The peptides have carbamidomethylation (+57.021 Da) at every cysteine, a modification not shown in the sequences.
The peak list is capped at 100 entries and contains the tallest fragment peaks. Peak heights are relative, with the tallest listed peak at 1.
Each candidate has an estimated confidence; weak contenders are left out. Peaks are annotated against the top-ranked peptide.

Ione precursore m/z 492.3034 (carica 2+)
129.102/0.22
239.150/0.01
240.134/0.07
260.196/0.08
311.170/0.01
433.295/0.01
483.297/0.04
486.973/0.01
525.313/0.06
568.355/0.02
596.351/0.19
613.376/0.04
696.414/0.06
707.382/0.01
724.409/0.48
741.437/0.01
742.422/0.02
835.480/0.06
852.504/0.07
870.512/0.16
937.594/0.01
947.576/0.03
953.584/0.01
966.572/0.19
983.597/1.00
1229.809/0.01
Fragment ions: y2 at 260.196; b5 at 525.313; b6 at 596.351; b7 at 724.409; b8 at 852.504; b7-17 at 707.382; b8-17 at 835.480; a6 at 568.355; a7 at 696.414; parent-18(2+) at 483.297; parent at 983.597
Best candidate: SPRLAAQKL, probability 70% or LRPGTAQKL, probability 30%
Measured neutral mass: 982.592 Da

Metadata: The sample under study is from Homo sapiens. Peptides analyzed as is, no protease digest. MS used: Orbitrap Fusion Lumos.